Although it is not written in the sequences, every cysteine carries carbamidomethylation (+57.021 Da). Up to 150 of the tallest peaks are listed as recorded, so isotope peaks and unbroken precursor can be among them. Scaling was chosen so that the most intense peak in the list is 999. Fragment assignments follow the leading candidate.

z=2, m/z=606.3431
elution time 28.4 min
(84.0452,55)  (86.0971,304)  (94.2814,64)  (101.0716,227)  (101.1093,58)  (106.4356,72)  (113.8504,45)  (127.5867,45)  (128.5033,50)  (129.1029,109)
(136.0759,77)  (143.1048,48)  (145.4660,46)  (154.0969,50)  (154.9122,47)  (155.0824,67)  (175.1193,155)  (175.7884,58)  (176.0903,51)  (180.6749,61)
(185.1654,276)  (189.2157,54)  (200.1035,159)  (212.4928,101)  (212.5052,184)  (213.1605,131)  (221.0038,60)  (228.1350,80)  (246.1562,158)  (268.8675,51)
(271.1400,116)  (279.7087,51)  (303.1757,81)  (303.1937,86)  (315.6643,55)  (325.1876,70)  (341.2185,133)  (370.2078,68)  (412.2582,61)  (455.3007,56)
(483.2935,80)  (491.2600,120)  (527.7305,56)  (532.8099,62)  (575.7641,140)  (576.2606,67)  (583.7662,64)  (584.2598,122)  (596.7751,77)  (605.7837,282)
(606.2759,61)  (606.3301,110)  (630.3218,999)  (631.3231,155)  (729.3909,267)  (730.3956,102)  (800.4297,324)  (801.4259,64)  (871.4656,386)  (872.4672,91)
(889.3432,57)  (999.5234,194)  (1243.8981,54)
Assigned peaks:
- y1 +R, 175.1193
- y6, 630.3218
- y6(2+), 315.6643
- y7 +V, 729.3909
- b2 +NL, 228.1350
- b4 +AA, 370.2078
- b5 +I, 483.2935
- a5, 455.3007
- imm. L/I, 86.0971
- y6+i, 631.3231
- y7+i, 730.3956
Potential peptides:
  NLAAIVPDSVGR, probability 75%

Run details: The peptides come from proteins digested with trypsin. The fragmentation method was HCD, and the measurements were made on Q Exactive HF.